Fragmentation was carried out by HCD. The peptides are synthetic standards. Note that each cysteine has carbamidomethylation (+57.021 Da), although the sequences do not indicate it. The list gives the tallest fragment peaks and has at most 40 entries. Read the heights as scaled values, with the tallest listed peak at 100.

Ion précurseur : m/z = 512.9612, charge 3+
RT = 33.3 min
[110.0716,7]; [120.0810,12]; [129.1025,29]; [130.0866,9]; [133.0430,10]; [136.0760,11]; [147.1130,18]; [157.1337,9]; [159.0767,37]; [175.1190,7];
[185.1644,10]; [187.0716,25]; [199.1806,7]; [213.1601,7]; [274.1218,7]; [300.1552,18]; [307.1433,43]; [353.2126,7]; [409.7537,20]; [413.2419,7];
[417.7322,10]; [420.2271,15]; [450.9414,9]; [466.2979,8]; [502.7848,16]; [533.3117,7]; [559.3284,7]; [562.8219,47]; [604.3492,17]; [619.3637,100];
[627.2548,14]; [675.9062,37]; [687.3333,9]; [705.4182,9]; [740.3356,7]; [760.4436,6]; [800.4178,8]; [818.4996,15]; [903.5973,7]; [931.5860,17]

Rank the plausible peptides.
DAILARHGVALLCK
Confidence: near certain

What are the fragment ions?
110.0716 Imm-H
129.1025 y1-18
130.0866 y1-17
133.0430 Imm-C(cam)
147.1130 y1
159.0767 a2
187.0716 b2
274.1218 internal LC
300.1552 b3
307.1433 y2
413.2419 b4
417.7322 b8(2+)
420.2271 y3
450.9414 y12(3+)
502.7848 b10(2+)
533.3117 y4
559.3284 b11(2+)
562.8219 y10(2+)
604.3492 y5
619.3637 y11(2+)
675.9062 y12(2+)
760.4436 y7